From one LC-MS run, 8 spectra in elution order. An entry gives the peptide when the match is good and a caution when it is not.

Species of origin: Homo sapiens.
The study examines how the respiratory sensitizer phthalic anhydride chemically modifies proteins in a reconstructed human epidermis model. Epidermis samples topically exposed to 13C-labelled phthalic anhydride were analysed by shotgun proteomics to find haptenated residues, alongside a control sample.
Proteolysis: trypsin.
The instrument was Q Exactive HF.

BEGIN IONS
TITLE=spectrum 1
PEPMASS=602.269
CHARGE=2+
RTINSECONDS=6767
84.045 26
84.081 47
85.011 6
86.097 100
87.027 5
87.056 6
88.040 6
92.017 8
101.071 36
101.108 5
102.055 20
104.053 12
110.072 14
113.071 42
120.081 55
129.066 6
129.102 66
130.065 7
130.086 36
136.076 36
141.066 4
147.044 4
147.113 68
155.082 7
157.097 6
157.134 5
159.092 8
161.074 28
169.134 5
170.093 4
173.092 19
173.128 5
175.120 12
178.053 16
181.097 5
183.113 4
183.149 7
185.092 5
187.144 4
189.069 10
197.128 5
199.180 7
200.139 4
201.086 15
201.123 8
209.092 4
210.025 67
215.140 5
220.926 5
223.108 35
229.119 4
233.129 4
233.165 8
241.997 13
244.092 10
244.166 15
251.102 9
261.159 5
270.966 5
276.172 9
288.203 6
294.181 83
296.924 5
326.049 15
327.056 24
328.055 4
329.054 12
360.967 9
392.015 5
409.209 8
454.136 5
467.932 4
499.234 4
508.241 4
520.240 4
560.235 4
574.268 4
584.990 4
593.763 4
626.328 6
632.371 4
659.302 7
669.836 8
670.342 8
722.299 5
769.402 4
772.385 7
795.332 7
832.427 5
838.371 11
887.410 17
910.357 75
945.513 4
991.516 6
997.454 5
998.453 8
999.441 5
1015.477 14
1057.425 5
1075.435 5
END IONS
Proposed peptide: GMQDLVEDFK + a sodium ion in place of a proton (+21.982 Da) (site open)
Confidence in the match: highly likely, 90%
Interpreted peaks: 147.11 is y1 | 294.18 is y2 | 409.21 is y3 | 560.24 is y4 | 659.30 is y5 | 772.39 is y6 | 887.41 is y7 | 1015.48 is y8 | 508.24 is y8^2+ | 189.07 is b2 | 795.33 is b7 | 910.36 is b8 | 1057.43 is b9 | 129.10 is y1-H2O | 130.09 is y1-NH3 | 276.17 is y2-H2O | 997.45 is y8-H2O | 998.45 is y8-NH3 | 499.23 is y8-H2O^2+ | 161.07 is a2 | 593.76 is precursor-NH3^2+ | 84.05 is Q-NH3 immonium | 84.08 is K-NH3 immonium | 86.10 is L/I immonium | 88.04 is D immonium | 101.07 is Q immonium | 101.11 is K immonium | 104.05 is M immonium | 120.08 is F immonium

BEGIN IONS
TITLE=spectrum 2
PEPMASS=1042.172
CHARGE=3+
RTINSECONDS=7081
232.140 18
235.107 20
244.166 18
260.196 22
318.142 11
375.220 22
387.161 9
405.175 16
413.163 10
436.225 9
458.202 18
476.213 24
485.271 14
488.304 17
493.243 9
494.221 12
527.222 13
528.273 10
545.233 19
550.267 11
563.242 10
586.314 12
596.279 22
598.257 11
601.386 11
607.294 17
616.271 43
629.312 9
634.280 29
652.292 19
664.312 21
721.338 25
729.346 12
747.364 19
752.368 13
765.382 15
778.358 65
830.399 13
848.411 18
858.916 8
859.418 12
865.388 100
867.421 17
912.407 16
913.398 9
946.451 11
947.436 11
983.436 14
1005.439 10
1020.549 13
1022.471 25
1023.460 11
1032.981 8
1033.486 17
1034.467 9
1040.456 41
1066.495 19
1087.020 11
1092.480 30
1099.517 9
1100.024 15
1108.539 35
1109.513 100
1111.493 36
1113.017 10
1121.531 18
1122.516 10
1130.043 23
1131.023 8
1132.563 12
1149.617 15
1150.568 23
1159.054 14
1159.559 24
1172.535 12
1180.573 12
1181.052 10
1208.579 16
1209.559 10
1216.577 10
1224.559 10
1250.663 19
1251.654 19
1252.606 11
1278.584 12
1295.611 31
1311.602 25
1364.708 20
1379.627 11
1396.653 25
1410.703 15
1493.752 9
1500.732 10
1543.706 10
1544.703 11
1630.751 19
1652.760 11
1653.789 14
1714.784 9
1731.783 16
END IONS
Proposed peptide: SFSTASAITPSVSRTSFTSVSRSGGGGGGGFGR at M+2
Confidence in the match: highly likely, 90%
Calculated mass: 3121.5177 Da
Interpreted peaks: 232.14 is y2 | 436.23 is y4 | 493.24 is y5 | 550.27 is y6 | 607.29 is y7 | 664.31 is y8 | 721.34 is y9 | 778.36 is y10 | 865.39 is y11 | 1108.54 is y13 | 235.11 is b2 | 494.22 is b5 | 652.29 is b7 | 765.38 is b8 | 1493.75 is b15 | 405.18 is b4-H2O | 476.21 is b5-H2O | 563.24 is b6-H2O | 634.28 is b7-H2O | 747.36 is b8-H2O | 848.41 is b9-H2O

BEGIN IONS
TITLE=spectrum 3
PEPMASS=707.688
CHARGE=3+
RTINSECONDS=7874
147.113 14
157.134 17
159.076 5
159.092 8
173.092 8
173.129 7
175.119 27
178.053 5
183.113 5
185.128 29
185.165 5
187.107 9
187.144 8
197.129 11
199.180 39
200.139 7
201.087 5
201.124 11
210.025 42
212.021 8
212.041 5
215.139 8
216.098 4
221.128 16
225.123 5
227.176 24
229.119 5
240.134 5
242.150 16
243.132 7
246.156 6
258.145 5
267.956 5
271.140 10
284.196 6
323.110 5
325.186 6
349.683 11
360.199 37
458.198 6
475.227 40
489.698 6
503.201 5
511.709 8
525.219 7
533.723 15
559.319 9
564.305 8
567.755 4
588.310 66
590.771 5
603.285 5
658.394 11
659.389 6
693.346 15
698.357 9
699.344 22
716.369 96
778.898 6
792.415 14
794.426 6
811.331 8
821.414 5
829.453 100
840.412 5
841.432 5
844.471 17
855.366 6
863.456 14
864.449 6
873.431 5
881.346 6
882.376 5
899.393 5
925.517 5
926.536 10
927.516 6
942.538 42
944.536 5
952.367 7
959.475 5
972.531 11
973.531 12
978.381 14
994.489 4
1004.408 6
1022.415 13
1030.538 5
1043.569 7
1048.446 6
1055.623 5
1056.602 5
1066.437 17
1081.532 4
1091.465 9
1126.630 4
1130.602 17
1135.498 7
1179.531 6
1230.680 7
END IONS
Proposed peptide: ILTATVDNANILLQIDNAR + an iron(III) ion in place of three protons (+52.911 Da) (site open)
Confidence in the match: highly likely, 90%
Interpreted peaks: 175.12 is y1 | 246.16 is y2 | 360.20 is y3 | 475.23 is y4 | 588.31 is y5 | 716.37 is y6 | 829.45 is y7 | 942.54 is y8 | 1055.62 is y9 | 227.18 is b2 | 1066.44 is b10 | 1179.53 is b11 | 458.20 is y4-NH3 | 698.36 is y6-H2O | 699.34 is y6-NH3 | 349.68 is y6-H2O^2+ | 925.52 is y8-NH3 | 199.18 is a2 | 173.09 is internal TA | 173.13 is internal TV-CO | 183.11 is internal TV-H2O | 187.14 is internal LT-CO | 197.13 is internal LT-H2O | 201.12 is internal TV | 215.14 is internal LT | 229.12 is internal ID | 242.15 is internal LQ

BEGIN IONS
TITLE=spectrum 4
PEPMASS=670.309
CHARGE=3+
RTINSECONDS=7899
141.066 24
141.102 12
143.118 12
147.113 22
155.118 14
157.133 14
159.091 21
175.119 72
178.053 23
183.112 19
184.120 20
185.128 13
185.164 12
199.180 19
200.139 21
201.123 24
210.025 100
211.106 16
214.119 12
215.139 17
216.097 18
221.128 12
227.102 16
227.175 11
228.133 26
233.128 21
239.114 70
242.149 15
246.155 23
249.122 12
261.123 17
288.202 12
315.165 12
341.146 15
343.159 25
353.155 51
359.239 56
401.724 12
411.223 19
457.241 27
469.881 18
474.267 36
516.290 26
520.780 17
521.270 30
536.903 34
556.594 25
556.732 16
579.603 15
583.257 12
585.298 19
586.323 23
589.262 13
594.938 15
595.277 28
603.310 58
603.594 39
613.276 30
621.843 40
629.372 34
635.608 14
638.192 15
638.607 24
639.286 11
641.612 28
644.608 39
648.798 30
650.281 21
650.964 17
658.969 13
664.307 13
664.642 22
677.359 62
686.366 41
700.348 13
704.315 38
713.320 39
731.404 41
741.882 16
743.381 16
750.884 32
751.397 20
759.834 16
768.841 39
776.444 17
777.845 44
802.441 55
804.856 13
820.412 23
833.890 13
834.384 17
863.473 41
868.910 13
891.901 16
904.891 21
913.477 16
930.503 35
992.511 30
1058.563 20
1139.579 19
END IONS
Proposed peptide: LNDLEEALQQAKEDLAR, carrying an iron(III) ion in place of three protons (+52.911 Da) at an undetermined site
Confidence in the match: highly likely, 90%
Interpreted peaks: 175.12 is y1 | 246.16 is y2 | 359.24 is y3 | 474.27 is y4 | 603.31 is y5 | 731.40 is y6 | 802.44 is y7 | 401.72 is y7^2+ | 930.50 is y8 | 1058.56 is y9 | 586.32 is y10^2+ | 621.84 is y11^2+ | 686.37 is y12^2+ | 833.89 is y14^2+ | 228.13 is b2 | 343.16 is b3 | 638.19 is b5 | 457.24 is y4-NH3 | 585.30 is y5-H2O | 913.48 is y8-NH3 | 520.78 is y9-H2O^2+ | 521.27 is y9-NH3^2+ | 677.36 is y12-H2O^2+ | 211.11 is b2-NH3 | 200.14 is a2 | 315.17 is a3 | 664.31 is precursor-H2O^3+ | 664.64 is precursor-NH3^3+

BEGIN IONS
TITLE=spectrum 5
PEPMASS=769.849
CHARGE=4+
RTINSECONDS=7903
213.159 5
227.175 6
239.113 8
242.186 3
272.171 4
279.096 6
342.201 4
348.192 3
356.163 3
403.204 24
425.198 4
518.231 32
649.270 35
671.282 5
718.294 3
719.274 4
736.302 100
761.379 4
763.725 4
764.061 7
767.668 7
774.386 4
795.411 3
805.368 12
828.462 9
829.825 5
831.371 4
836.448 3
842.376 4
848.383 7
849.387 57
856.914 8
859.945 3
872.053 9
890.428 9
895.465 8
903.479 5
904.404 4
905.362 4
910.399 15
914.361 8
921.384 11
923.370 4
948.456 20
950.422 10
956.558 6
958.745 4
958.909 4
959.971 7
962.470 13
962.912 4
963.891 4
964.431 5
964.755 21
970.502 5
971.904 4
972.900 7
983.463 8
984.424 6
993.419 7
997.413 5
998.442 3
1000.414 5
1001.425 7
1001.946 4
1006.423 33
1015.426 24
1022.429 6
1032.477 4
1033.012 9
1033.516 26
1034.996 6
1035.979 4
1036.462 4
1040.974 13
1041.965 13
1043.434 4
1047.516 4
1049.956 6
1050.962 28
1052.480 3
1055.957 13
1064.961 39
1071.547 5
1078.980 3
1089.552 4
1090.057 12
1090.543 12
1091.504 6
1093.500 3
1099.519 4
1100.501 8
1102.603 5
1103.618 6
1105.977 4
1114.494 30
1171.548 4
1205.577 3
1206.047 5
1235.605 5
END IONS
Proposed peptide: unassigned

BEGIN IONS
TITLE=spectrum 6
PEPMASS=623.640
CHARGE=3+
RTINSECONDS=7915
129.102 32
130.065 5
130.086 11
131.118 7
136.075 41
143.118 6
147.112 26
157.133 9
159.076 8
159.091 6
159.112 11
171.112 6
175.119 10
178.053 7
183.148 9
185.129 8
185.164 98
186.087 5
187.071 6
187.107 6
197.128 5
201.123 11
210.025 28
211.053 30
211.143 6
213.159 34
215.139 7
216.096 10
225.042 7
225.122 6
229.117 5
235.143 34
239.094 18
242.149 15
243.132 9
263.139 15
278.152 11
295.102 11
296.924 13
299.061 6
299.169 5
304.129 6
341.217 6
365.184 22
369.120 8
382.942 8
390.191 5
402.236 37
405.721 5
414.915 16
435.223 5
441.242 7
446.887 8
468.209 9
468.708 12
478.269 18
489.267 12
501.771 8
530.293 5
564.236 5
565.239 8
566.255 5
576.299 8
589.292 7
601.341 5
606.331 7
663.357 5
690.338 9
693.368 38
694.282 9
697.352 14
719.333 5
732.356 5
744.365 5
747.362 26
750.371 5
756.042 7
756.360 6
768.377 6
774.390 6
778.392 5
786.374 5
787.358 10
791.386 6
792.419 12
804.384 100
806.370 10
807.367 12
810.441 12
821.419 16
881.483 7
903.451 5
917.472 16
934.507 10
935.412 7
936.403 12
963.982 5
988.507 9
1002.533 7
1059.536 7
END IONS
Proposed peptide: VLQGLEIELQSQLSMK, carrying an iron(III) ion in place of three protons (+52.911 Da) at an undetermined site
Confidence in the match: highly likely, 90%
Interpreted peaks: 147.11 is y1 | 278.15 is y2 | 365.18 is y3 | 478.27 is y4 | 606.33 is y5 | 693.37 is y6 | 821.42 is y7 | 934.51 is y8 | 213.16 is b2 | 341.22 is b3 | 806.37 is b7 | 935.41 is b8 | 129.10 is y1-H2O | 130.09 is y1-NH3 | 589.29 is y5-NH3 | 804.38 is y7-NH3 | 917.47 is y8-NH3 | 185.16 is a2 | 299.17 is internal LQG

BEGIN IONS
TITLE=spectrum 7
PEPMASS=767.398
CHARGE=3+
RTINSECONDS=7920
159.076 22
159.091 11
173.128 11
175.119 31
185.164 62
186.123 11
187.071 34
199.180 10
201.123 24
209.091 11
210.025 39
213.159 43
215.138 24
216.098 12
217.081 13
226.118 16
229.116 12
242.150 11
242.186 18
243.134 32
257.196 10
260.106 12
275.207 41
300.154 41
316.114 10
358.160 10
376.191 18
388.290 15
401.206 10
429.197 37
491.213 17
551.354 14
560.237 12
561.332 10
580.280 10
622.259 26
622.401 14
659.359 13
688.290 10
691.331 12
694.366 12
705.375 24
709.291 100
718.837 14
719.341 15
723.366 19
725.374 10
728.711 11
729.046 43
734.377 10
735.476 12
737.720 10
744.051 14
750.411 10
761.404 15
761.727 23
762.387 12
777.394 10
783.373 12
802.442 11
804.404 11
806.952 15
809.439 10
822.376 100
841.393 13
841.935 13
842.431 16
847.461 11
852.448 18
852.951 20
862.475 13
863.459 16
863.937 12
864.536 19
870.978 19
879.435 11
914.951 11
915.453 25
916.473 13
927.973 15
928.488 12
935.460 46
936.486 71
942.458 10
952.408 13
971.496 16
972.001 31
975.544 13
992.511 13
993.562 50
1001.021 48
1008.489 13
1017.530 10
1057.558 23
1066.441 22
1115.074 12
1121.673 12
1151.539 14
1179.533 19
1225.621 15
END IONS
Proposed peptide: ADLEMQIENLKEELAYLKK and a sodium ion in place of a proton (+21.982 Da), position not fixed by the fragments
Confidence in the match: highly likely, 90%
Interpreted peaks: 275.21 is y2 | 388.29 is y3 | 551.35 is y4 | 622.40 is y5 | 735.48 is y6 | 993.56 is y8 | 1121.67 is y9 | 561.33 is y9^2+ | 750.41 is y12^2+ | 806.95 is y13^2+ | 870.98 is y14^2+ | 936.49 is y15^2+ | 1001.02 is y16^2+ | 1057.56 is y17^2+ | 705.38 is y17^3+ | 1115.07 is y18^2+ | 187.07 is b2 | 300.15 is b3 | 429.20 is b4 | 560.24 is b5 | 688.29 is b6 | 952.41 is b8 | 1066.44 is b9 | 1179.53 is b10 | 718.84 is b12^2+ | 783.37 is b13^2+ | 257.20 is y2-H2O | 975.54 is y8-H2O | 862.48 is y14-NH3^2+ | 927.97 is y15-NH3^2+ | 992.51 is y16-NH3^2+ | 159.08 is a2 | 1151.54 is a10 | 761.40 is precursor-H2O^3+ | 761.73 is precursor-NH3^3+ | 358.16 is internal DLE | 719.34 is b12^2+ iso1

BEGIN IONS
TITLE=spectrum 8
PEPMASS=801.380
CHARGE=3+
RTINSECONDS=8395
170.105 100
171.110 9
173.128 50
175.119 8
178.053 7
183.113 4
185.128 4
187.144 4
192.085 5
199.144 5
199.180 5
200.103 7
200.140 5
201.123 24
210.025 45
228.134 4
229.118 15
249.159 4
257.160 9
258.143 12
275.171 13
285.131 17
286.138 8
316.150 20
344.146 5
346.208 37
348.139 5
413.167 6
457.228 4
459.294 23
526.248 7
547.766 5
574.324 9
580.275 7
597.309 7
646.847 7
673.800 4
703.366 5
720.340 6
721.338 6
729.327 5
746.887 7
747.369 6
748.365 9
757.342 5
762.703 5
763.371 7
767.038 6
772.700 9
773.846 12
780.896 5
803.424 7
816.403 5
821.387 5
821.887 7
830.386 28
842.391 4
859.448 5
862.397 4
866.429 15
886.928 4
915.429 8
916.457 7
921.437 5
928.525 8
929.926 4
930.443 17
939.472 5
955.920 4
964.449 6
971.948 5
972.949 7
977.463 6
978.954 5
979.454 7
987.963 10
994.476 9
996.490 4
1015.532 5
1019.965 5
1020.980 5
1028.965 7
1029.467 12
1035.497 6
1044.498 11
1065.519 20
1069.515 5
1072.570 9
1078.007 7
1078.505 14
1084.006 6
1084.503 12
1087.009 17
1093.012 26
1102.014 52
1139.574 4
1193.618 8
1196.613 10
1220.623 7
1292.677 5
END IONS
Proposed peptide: none found